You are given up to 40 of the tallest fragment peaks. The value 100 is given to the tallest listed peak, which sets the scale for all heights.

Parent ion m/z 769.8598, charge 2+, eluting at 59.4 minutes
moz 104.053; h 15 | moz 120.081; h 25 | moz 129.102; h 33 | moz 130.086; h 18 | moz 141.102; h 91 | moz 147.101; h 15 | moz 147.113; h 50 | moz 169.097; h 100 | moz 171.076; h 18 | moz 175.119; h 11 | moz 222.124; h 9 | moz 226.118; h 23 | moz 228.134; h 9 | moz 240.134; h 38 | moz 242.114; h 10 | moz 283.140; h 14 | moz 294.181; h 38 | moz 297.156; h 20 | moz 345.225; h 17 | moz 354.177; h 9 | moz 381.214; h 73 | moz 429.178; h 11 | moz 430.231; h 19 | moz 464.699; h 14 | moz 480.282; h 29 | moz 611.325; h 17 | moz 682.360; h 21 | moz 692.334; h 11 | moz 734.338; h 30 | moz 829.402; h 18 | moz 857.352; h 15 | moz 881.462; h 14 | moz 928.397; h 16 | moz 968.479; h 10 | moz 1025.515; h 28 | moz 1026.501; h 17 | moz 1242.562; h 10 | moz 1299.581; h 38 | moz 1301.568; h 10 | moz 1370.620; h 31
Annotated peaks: y1 +K = 147.113; y2 +F = 294.181; y3 +S = 381.214; y4 +V = 480.282; y5 +M = 611.325; y6 +A = 682.360; y8 +AQ = 881.462; y9 +S = 968.479; y10 +G = 1025.515; y12 +GC(+57.02) = 1242.562; y13 +G = 1299.581; y14 +A = 1370.620; y15++ +P = 734.338; b2 +AP = 169.097; b3 +A = 240.134; b4 +G = 297.156; b5 +G = 354.177; b10 = 857.352; b11 +A = 928.397; y1-H2O = 129.102; y1-NH3 = 130.086; b3-H2O = 222.124; a2 = 141.102; internal PAG = 226.118; internal PAGG = 283.140; Imm-M = 104.053; Imm-F = 120.081
Top candidate: APAGGC(+57.02)GSAQAMVSFK (prob. 0.99)
PTMs: carbamidomethylation on C6
Theoretical neutral mass: 1537.7017 Da
Share of listed intensity explained: 82%
Cleavages seen: 14 of 15
Protein: Uncharacterized protein (CHLRE_07g321400v5, A0A2K3DJ22)
Measured neutral mass: 1537.705 Da

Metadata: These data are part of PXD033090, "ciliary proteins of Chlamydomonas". The analysed material came from Chlamydomonas reinhardtii. The sample: strain: 21gr (CC-1690, mt+); genotype: wild type; material: cilia. Proteolysis: trypsin. MS2 spectra: HCD, acquired on Q Exactive HF.